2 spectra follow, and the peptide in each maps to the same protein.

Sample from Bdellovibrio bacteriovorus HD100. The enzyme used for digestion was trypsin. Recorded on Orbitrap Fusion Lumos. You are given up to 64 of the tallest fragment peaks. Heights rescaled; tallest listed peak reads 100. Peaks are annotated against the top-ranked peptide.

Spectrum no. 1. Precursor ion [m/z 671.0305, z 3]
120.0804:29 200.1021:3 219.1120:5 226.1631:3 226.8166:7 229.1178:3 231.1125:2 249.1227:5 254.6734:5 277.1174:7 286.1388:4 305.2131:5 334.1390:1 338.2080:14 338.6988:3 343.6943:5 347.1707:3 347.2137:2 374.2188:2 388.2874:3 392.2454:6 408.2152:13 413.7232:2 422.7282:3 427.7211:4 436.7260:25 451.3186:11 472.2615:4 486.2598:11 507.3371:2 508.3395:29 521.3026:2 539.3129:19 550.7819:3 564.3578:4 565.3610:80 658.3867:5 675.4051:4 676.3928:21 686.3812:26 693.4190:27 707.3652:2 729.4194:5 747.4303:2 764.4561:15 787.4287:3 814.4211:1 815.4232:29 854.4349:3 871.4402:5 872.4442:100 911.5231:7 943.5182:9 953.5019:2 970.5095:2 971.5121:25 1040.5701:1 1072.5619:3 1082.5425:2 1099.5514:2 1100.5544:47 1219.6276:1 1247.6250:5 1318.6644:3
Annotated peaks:
451.3186	y1 +K[TMTpro]
226.1631	y1++
508.3395	y2 +G
254.6734	y2++
565.3610	y3 +G
693.4190	y4 +Q
347.2137	y4++
764.4561	y5 +A
911.5231	y6 +F
1040.5701	y7 +E
392.2454	b1 +[TMTpro]-S
539.3129	b2 +F
686.3812	b3 +F
815.4232	b4 +E
872.4442	b5 +G
971.5121	b6 +V
1100.5544	b7 +E
1247.6250	b8 +F
1318.6644	b9 +A
675.4051	y4-H2O
676.3928	y4-NH3
338.6988	y4-NH3++
747.4303	y5-NH3
374.2188	y5-NH3++
521.3026	b2-H2O
854.4349	b5-H2O
953.5019	b6-H2O
1082.5425	b7-H2O
658.3867	a3
787.4287	a4
943.5182	a6
1072.5619	a7
1219.6276	a8
200.1021	int. AQ
219.1120	int. FA
229.1178	int. VE
249.1227	int. FE-CO
277.1174	int. FE
286.1388	int. EGV
334.1390	int. FEG
347.1707	int. FAQ
120.0804	F immonium
305.2131	cleaved tag
Potential peptides:
1. [TMTpro]-SFFEGVEFAQGGK[TMTpro]	0.99

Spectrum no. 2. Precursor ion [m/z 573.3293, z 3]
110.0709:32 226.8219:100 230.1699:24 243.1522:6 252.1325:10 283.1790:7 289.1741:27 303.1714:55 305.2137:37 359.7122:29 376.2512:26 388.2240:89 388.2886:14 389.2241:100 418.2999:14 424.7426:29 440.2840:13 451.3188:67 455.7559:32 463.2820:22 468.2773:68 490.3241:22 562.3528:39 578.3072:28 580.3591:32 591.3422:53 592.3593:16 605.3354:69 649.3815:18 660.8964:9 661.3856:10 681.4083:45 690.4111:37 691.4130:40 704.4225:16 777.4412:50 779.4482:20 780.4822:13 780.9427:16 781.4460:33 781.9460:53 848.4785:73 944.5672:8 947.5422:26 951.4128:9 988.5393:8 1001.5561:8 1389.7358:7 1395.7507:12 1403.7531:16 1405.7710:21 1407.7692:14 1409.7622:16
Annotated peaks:
451.3188	y1 +K[TMTpro]
580.3591	y2 +E
681.4083	y3 +T
780.4822	y4 +V
468.2773	b1 +[TMTpro]-Y
605.3354	b2 +H
303.1714	b2++
359.7122	b3++ +L
388.2240	b4++ +G
562.3528	y2-H2O
440.2840	a1
110.0709	H immonium
305.2137	cleaved tag
Potential peptides:
1. [TMTpro]-YHLGYVTEK[TMTpro]	0.99

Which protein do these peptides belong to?
oxoglutarate dehydrogenase (succinyl-transferring) (sucA, Q6MJP2).

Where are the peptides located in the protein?
SFFEGVEFAQGGK (34-46), YHLGYVTEK (261-269).

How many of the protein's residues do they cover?
Sequence coverage is 2% (22 of 901 residues).